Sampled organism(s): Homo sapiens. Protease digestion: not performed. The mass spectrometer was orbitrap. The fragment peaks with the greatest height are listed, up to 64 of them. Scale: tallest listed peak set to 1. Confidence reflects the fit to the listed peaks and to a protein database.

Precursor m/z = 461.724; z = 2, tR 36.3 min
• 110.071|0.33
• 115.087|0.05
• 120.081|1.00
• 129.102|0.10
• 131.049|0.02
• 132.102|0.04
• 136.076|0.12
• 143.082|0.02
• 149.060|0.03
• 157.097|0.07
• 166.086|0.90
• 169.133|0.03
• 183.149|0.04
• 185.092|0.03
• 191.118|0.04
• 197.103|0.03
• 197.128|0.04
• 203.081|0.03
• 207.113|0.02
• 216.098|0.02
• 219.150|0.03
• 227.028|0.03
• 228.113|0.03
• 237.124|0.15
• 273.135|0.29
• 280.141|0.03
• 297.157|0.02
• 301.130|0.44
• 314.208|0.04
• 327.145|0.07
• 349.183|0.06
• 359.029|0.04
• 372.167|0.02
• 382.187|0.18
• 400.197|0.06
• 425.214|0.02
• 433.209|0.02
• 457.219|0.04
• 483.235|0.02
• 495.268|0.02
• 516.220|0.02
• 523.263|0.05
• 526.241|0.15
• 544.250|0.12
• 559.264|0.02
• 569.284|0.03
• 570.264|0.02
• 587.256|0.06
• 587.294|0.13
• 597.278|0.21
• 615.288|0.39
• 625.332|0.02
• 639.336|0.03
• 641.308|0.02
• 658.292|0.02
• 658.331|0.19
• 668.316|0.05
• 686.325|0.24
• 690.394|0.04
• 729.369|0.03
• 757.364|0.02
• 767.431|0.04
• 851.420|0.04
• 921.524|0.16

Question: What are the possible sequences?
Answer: HYVGSAAAF (very high, 99%)

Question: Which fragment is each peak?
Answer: Imm-F at 120.081, y1 at 166.086, b2 at 301.130, b6 at 615.288, Imm-H at 110.071, a2 at 273.135, b7 at 686.325, b6-H2O at 597.278, a7 at 658.331, b3-H2O at 382.187, y2 at 237.124, b5-H2O at 526.241, a6 at 587.294, Imm-Y at 136.076, b5 at 544.250, int VG-CO at 129.102, int VG at 157.097, b3 at 400.197, int AA-CO at 115.087, b7-H2O at 668.316, b4 at 457.219, a8 at 729.369, int AA at 143.082, b8 at 757.364, int GSA at 216.098